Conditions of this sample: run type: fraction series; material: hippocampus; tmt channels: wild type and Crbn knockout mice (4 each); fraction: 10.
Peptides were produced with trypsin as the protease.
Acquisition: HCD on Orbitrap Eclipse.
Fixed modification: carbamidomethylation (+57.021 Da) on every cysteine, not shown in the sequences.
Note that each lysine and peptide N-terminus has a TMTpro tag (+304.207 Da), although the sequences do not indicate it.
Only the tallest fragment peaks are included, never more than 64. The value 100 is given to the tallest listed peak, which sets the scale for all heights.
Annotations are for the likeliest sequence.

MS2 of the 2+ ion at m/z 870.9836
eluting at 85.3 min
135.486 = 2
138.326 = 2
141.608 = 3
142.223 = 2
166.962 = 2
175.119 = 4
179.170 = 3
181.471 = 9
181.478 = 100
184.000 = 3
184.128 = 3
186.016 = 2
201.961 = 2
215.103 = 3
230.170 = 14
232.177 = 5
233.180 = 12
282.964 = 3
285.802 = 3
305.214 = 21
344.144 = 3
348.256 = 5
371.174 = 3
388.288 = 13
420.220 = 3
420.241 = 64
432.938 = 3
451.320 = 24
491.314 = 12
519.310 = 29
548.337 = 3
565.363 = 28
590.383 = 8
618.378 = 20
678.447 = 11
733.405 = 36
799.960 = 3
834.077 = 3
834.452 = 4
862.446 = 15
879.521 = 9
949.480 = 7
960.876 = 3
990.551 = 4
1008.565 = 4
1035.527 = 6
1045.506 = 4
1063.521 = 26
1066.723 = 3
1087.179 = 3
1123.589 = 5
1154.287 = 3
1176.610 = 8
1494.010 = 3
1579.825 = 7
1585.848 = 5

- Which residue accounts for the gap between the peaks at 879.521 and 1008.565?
  Observed difference: 129.044. Matching residue: glutamate (E). Residue mass: 129.043.

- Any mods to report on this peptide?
  Negative.

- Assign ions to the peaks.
  215.103 (VD internal), 305.214 (whole tag), 344.144 (VDE internal), 420.241 (b1), 451.320 (y1), 491.314 (a2), 519.310 (b2), 548.337 (y2-17), 565.363 (y2), 590.383 (a3), 618.378 (b3), 678.447 (y3), 733.405 (b4), 834.452 (a5), 862.446 (b5), 879.521 (y5), 949.480 (b6), 990.551 (y6-18), 1008.565 (y6), 1035.527 (a7), 1045.506 (b7-18), 1063.521 (b7), 1123.589 (y7), 1176.610 (b8)

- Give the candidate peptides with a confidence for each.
  DVVDESNINK
Confidence: firm, 99%

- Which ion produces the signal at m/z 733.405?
  The peak at m/z 733.405 is the ion b4, which here means the first 4 residues (DVVD), charge 1+.

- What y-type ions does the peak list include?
  y1, y2, y3, y5, y6 and y7.